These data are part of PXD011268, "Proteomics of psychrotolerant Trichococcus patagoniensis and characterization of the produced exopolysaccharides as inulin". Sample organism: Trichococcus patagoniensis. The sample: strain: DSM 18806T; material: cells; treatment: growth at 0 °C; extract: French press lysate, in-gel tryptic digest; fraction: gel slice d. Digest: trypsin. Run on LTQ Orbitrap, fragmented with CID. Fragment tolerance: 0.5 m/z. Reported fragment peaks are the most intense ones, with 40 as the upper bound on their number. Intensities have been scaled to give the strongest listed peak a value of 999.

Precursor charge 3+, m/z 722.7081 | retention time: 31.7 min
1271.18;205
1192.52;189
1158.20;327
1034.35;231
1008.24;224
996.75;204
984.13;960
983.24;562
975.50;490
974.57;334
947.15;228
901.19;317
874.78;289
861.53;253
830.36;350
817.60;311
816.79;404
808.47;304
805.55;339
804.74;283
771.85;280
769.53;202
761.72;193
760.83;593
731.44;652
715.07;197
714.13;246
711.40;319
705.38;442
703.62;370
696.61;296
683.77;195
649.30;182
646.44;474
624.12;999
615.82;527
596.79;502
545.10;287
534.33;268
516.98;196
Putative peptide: VTDELAQNHIAVNGGIMEVR (0.99)
Mods: none | Formula: C91H152N28O31S | Calculated mass: 2165.0899 Da | Backbone bonds with an ion: 13 of 19 | Source protein: ATP synthase epsilon chain (atpC, A0A2T5IN52) | Observed mass: 2165.102 Da | Order not shown by the fragments: T2-E4, N8-H9, I10-A11, M17-E18
Annotated peaks:
y4	534.33
b11++	596.79
b12++	646.44
y13-H2O++	696.61
b13++	703.62
y13++	705.38
b15++	760.83
y14++	769.53
y15++	804.74
b16++	816.79
y16++	861.53
b18++	947.15
y9	974.57
b19++	996.75
b9	1008.24
y19++	1034.35
b11	1192.52